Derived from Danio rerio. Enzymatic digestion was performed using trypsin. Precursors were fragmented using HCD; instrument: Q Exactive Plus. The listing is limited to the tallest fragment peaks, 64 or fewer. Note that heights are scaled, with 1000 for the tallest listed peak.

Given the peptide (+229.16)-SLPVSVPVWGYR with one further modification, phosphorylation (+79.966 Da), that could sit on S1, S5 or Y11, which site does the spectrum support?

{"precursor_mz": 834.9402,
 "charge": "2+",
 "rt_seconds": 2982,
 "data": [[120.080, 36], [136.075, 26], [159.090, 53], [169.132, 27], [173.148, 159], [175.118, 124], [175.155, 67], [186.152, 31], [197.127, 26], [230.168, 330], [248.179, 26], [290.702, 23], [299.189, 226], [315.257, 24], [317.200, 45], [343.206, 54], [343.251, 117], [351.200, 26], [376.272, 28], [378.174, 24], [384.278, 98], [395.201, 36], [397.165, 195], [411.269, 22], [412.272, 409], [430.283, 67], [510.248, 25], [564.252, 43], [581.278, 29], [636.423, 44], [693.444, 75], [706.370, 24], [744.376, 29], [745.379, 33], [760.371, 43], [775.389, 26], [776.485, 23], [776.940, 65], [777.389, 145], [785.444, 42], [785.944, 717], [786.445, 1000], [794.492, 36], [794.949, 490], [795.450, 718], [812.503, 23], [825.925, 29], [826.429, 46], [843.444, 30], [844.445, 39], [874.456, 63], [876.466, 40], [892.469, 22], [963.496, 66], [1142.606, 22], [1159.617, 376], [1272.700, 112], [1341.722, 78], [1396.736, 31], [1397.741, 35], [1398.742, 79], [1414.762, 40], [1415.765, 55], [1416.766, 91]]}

The site is S1, that is, (+229.16)-S(+79.97)LPVSVPVWGYR. S1 fits b1 at 397.165, y10 at 1159.617 and y11 at 1272.700; the alternative, S5, fails to. The evidence from b1 at 397.165, y10 at 1159.617 and y11 at 1272.700 fits S1 and not Y11.

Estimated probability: 99%
Fragment matches: Y immonium 136.075, W immonium 159.090, y1 175.118, cleaved tag 230.168, y3-NH3 378.174, y3 395.201, b1 397.165, b2-H3PO4 412.272, b2 510.248, y4-NH3 564.252, y4 581.278, b4 706.370, y6-NH3 760.371, b5-H2O 775.389, precursor-H3PO4++ 785.944, precursor-H3PO4++ isotope 786.445, b6-H3PO4 794.492, precursor-H2O++ 825.925, precursor-H2O++ isotope 826.429, b6-H2O 874.456, y7 876.466, b6 892.469, y8 963.496, y10 1159.617, y11 1272.700